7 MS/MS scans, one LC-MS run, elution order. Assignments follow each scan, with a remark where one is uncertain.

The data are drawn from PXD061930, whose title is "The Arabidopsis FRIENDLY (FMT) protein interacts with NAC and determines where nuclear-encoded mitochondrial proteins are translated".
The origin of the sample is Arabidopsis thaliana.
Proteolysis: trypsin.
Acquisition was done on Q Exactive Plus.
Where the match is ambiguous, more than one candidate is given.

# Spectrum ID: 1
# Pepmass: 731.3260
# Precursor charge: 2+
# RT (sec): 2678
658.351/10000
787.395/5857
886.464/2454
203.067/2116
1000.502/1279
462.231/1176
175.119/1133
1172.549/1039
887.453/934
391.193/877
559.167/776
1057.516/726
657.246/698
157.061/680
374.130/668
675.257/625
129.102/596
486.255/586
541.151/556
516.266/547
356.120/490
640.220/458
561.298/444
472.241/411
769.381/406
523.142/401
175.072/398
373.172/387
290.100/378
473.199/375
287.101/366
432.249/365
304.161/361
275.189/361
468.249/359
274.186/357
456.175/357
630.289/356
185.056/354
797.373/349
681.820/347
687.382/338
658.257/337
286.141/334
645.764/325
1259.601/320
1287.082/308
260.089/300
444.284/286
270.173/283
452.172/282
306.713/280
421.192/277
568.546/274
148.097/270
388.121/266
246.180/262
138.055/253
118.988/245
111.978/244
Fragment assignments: {"y1 +R": 175.119, "y2 +E": 304.161, "y3 +S": 391.193, "y4 +A": 462.231, "y5 +V": 561.298, "y6 +P": 658.351, "y7 +E": 787.395, "y8 +V": 886.464, "y9 +N": 1000.502, "y10 +G": 1057.516, "y11 +N[+0.9840]": 1172.549, "y12 +S": 1259.601, "y12(2+)": 630.289, "b2 +SD": 203.067, "b3 +S": 290.100, "b7": 675.257, "y7-18": 769.381, "b2-18": 185.056, "b6-17": 559.167, "b7-18": 657.246, "a2": 175.072, "int SN[+0.9840]G": 260.089, "int SN[+0.9840]GN": 374.130}
Proposed peptides:
1) SDSN[+0.9840]GNVEPVASER, probability 99%
Share of listed intensity explained: 70%

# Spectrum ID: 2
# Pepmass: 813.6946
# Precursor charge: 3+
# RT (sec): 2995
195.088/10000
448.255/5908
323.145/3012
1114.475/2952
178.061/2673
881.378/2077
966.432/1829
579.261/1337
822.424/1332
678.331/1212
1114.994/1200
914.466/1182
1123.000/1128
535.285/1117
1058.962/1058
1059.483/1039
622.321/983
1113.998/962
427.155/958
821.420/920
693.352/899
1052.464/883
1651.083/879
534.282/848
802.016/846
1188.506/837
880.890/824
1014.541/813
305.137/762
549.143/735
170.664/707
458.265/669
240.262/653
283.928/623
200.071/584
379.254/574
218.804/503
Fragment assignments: {"y4": 448.255, "y5 +S": 535.285, "y6 +S": 622.321, "y7 +A": 693.352, "y9 +GA": 821.420, "y12 +HDD": 1188.506, "y17(2+)": 881.378, "y19(2+) +AV": 966.432, "y21(2+) +NA": 1058.962, "y22(2+) +Q": 1123.000, "b2 +GH": 195.088, "b3 +Q": 323.145, "b6 +NAA": 579.261, "b7 +V": 678.331, "y22-18(2+)": 1113.998, "y22-17(2+)": 1114.475, "b3-18": 305.137}
Proposed peptides:
1) GHQNAAVSENQN[+0.9840]HDDGAASSPGFK, probability 40%
2) GHQNAAVSEN[+0.9840]QNHDDGAASSPGFK, probability 30%
3) GHQNAAVSENQNHDDGAASSPGFK isolated at M+1, probability 5%

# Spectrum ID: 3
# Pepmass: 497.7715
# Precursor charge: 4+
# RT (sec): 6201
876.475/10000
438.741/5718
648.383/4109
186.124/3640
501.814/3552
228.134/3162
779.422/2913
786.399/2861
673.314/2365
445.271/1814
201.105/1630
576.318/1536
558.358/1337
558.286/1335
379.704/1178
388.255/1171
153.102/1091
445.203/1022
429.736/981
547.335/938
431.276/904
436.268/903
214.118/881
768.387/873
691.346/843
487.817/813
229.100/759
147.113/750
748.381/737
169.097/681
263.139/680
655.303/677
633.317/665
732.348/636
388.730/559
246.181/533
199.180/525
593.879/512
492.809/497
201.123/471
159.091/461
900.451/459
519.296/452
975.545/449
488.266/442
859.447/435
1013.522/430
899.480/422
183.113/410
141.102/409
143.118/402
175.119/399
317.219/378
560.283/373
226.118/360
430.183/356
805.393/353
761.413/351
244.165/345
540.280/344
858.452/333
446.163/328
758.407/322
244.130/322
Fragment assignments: {"y1 +K": 147.113, "y2 +P": 244.165, "y4 +FR": 547.335, "y5 +T": 648.383, "y6 +M": 779.422, "y7 +P": 876.475, "y7(2+)": 438.741, "y8 +V": 975.545, "b7": 673.314, "b8 +L": 786.399, "b9 +I": 899.480, "b10 +N": 1013.522, "y6-18": 761.413, "y7-17": 859.447, "y7-18(2+)": 429.736, "b7-18": 655.303, "b8-18": 768.387, "a2": 201.123, "a8": 758.407, "int NV-28": 186.124, "int PM-28": 201.105, "int NV": 214.118, "int IN": 228.134, "int PM": 229.100, "int DK": 244.130, "int PMTFR": 633.317}
Proposed peptides:
1) LDKN[+0.9840]GSGLINVPMTFRPK, probability 90%
Share of listed intensity explained: 61%

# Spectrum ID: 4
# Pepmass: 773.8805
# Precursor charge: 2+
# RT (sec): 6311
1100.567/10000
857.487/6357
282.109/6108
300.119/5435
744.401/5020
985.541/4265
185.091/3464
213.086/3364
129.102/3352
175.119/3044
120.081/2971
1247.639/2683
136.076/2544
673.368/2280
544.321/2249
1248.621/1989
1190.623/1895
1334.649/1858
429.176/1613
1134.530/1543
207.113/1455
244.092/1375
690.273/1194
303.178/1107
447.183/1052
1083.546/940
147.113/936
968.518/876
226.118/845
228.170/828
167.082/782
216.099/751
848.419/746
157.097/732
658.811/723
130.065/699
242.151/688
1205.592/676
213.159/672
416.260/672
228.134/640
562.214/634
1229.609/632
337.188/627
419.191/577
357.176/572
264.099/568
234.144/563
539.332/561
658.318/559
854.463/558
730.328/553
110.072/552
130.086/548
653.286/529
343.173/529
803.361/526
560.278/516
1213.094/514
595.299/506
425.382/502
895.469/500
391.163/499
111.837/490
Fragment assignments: {"y1 +R": 175.119, "y2 +Q": 303.178, "y3 +L": 416.260, "y4 +Q": 544.321, "y5 +E": 673.368, "y6 +A": 744.401, "y7 +L": 857.487, "y8 +Q": 985.541, "y9 +N[+0.9840]": 1100.567, "y10 +F": 1247.639, "b2 +DP": 213.086, "b3 +S": 300.119, "b4 +F": 447.183, "b5 +N[+0.9840]": 562.214, "b6 +Q": 690.273, "b7 +L": 803.361, "y8-17": 968.518, "y9-17": 1083.546, "b3-18": 282.109, "b4-18": 429.176, "a2": 185.091, "a4": 419.191, "int N[+0.9840]Q-28": 216.099, "int QL": 242.151, "int N[+0.9840]Q": 244.092, "int N[+0.9840]QL": 357.176, "int FN[+0.9840]Q": 391.163, "immonium F": 120.081}
Proposed peptides:
1) DPSFN[+0.9840]QLAEQLQR, probability 99%
Share of listed intensity explained: 68%

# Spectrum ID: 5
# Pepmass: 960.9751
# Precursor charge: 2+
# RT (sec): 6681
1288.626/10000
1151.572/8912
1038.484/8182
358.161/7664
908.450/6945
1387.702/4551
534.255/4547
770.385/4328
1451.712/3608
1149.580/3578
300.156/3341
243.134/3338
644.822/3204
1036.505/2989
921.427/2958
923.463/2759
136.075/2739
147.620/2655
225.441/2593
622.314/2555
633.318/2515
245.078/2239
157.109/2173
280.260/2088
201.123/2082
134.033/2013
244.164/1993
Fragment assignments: {"y9": 923.463, "y10 +D": 1038.484, "y11 +L": 1151.572, "y12 +H": 1288.626, "y12(2+)": 644.822, "y13 +V": 1387.702, "b3 +N[+0.9840]AL": 300.156, "b5 +YA": 534.255, "b6 +V": 633.318, "b7 +H": 770.385, "y1-18": 157.109, "immonium Y": 136.075}
Proposed peptides:
1) N[+0.9840]ALYAVHLDYGSSPVGTR, probability 85%
Share of listed intensity explained: 54%

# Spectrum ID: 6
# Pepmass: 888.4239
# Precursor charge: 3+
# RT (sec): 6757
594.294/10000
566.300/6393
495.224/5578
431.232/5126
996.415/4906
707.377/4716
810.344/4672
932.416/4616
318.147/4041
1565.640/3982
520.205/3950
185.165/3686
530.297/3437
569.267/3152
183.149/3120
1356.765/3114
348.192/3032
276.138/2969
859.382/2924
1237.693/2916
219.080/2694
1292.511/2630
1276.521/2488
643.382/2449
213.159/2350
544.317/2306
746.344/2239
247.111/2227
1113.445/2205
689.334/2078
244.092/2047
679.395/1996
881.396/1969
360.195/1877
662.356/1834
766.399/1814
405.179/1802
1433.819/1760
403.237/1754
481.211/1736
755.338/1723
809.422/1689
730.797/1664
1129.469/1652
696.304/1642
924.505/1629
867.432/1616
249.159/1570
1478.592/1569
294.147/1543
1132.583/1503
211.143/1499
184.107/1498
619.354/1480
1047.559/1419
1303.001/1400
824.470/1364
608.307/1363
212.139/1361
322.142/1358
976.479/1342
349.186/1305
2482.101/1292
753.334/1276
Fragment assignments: {"y6": 696.304, "y7 +G": 753.334, "y8 +G": 810.344, "y9 +A": 881.396, "y10 +D": 996.415, "b2 +M[+15.9949]K": 276.138, "b3 +E": 405.179, "b4 +D": 520.205, "b7 +PEL": 859.382, "b2-64": 212.139}
Proposed peptides:
1) M[+15.9949]KEDPELKPILDEIDAGGPSAM[+31.9898]MK, probability 20%
2) M[+15.9949]KEDPELKPILDEIDAGGPSAMM[+31.9898]K, probability 15%
The peaks do not settle the modification site.

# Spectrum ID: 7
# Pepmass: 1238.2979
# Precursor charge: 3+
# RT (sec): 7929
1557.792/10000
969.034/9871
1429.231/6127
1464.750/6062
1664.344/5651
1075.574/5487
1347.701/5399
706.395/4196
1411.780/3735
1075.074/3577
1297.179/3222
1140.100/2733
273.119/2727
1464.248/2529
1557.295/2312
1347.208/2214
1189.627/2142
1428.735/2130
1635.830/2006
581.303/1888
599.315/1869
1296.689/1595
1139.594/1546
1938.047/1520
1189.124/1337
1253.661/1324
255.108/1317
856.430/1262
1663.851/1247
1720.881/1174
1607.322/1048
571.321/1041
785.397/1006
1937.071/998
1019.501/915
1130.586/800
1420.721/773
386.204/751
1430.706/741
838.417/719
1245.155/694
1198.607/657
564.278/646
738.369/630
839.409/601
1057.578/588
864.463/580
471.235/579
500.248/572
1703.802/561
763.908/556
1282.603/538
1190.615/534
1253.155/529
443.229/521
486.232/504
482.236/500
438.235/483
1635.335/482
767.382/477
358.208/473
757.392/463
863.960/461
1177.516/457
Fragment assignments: {"y9": 1057.578, "y12 +PTR": 1411.780, "y12(2+)": 706.395, "y13(2+) +D": 763.908, "y15(2+) +SL": 863.960, "y17 +PL": 1937.071, "y17(2+)": 969.034, "y19(2+) +PD": 1075.074, "y20(2+) +E": 1139.594, "y21(2+) +V": 1189.124, "y22(2+) +Q": 1253.155, "y23(2+) +S": 1296.689, "y24(2+) +T": 1347.208, "y25(2+) +Y": 1428.735, "y26(2+) +A": 1464.248, "y27(2+) +W": 1557.295, "y29(2+) +GV": 1635.335, "y30(2+) +G": 1663.851, "b3 +GSQ": 273.119, "b4 +I": 386.204, "b5 +G": 443.229, "b6 +G": 500.248, "b7 +V": 599.315, "b8 +W": 785.397, "b9 +A": 856.430, "b10 +Y": 1019.501, "y20-18(2+)": 1130.586, "b3-18": 255.108, "b6-18": 482.236, "b7-18": 581.303, "b8-18": 767.382, "b9-18": 838.417, "b9-17": 839.409, "a4": 358.208, "a7": 571.321, "y15(2+) M+1": 864.463, "y19(2+) M+1": 1075.574, "y20(2+) M+1": 1140.100, "y21(2+) M+1": 1189.627, "y22(2+) M+1": 1253.661, "y24(2+) M+1": 1347.701, "y25(2+) M+1": 1429.231, "y26(2+) M+1": 1464.750, "y27(2+) M+1": 1557.792, "y29(2+) M+1": 1635.830, "y30(2+) M+1": 1664.344}
Proposed peptides:
1) GSQIGGVWAYTSQVEPDPLSLDPTRPVVHSSLYR isolated at M+1, probability 55%
2) GSQIGGVWAYTSQ[+0.9840]VEPDPLSLDPTRPVVHSSLYR, probability 45%
The 1 Da shift has two readings: isotope or deamidation.